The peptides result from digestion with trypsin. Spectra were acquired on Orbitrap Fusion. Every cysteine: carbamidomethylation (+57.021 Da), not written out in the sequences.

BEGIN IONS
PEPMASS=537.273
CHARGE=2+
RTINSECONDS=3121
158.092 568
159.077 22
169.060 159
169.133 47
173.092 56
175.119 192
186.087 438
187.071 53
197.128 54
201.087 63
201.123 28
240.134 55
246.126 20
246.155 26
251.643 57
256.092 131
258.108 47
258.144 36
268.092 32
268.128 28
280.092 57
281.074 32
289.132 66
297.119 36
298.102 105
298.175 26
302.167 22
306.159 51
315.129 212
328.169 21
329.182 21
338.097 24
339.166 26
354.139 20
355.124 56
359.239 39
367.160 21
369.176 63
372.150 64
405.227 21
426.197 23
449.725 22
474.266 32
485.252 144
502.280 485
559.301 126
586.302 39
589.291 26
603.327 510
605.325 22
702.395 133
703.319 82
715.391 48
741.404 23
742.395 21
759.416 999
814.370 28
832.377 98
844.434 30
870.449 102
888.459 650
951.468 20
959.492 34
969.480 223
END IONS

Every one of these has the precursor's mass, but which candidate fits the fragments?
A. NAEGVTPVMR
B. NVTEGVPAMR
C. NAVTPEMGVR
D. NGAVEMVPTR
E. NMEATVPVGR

NAEGVTPVMR (A).

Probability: 0.99
Labelled peaks: 158.092 a2 | 159.077 internal EG-CO | 169.060 b2-NH3 | 169.133 internal PV-CO | 173.092 internal AE-CO | 175.119 y1 | 186.087 b2 | 187.071 internal EG | 197.128 internal PV | 201.087 internal AE | 201.123 internal VT | 240.134 internal GVT-H2O | 258.108 internal AEG | 258.144 internal GVT | 289.132 y2-NH3 | 297.119 b3-H2O | 298.102 b3-NH3 | 298.175 internal VTP | 302.167 y5^2+ | 306.159 y2 | 315.129 b3 | 328.169 internal PVM | 354.139 b4-H2O | 355.124 b4-NH3 | 372.150 b4 | 405.227 y3 | 485.252 y4-NH3 | 502.280 y4 | 586.302 y5-NH3 | 603.327 y5 | 702.395 y6 | 741.404 y7-H2O | 742.395 y7-NH3 | 759.416 y7 | 870.449 y8-H2O | 888.459 y8 | 959.492 y9